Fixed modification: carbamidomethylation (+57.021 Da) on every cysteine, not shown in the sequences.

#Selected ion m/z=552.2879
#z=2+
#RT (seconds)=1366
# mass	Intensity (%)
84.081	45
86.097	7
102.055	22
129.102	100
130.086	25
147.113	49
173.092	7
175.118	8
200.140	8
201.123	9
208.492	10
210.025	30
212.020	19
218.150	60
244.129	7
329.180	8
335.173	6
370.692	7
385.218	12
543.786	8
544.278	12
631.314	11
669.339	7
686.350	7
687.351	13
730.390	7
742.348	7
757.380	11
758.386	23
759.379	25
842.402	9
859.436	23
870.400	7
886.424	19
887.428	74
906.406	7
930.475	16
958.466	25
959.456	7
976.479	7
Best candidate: RLDEATAEAK (confident, 99%)
PTMs: none
Elemental formula: C45H78N14O18
Theoretical neutral mass: 1102.5619 Da
Neutral mass: 1102.561 Da
Labelled peaks: 147.113 (y1) | 218.150 (y2) | 385.218 (b3) | 686.350 (b6) | 757.380 (b7) | 886.424 (b8) | 129.102 (y1-18) | 130.086 (y1-17) | 200.140 (y2-18) | 201.123 (y2-17) | 329.180 (y3-18) | 244.129 (int(ATA)) | 84.081 (immonium K-17) | 86.097 (immonium L/I) | 102.055 (immonium E)

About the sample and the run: This one is from Amycolatopsis mediterranei S699. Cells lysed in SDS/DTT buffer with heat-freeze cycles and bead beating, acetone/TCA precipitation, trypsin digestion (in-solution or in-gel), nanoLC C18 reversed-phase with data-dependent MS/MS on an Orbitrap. Experimental condition: material: cells. Peptides were produced with trypsin as the protease. Instrument of acquisition: Q Exactive.